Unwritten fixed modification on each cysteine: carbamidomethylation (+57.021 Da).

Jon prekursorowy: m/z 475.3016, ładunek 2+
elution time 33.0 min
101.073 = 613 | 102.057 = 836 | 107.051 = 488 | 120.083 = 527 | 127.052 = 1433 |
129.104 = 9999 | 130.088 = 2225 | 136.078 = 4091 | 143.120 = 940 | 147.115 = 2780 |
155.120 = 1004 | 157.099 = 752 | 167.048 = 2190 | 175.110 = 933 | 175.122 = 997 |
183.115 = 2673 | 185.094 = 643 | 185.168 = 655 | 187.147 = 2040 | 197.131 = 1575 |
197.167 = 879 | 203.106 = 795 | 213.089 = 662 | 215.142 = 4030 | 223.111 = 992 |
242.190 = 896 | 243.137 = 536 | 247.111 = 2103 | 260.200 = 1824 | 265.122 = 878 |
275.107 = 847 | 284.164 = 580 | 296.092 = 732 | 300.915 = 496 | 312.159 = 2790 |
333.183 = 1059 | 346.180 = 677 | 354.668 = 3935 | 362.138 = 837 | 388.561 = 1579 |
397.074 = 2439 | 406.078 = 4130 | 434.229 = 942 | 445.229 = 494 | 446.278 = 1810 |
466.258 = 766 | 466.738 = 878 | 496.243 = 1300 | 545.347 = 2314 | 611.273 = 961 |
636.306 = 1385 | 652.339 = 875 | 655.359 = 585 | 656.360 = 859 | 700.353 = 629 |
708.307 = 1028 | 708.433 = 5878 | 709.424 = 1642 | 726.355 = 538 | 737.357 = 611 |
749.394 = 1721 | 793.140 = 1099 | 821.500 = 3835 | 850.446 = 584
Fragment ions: y(1) +R at 175.122, y(4) +AVT at 446.278, y(5) +V at 545.347, y(7) +LY at 821.500, b(2) +KL at 242.190, Y immonium at 136.078
Proposed sequence: KLYVAVTR (prob. 0.90)
Mods: none | Elemental formula: C44H76N12O11 | Calculated monoisotopic mass: 948.5757 Da | Error: +13.7 ppm | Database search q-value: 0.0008 | Residues the ladder does not order: A5-T7

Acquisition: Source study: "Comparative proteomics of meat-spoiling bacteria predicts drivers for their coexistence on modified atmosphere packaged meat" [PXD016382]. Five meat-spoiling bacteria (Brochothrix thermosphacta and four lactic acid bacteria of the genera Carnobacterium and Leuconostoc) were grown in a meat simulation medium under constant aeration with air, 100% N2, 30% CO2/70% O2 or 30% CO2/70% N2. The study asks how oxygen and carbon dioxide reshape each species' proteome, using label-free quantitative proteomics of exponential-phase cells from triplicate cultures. Conditions of this sample: material: bacterial cells; medium: meat simulation medium; time: exponential growth phase. Proteolysis: trypsin. These are HCD spectra acquired on Q Exactive HF-X.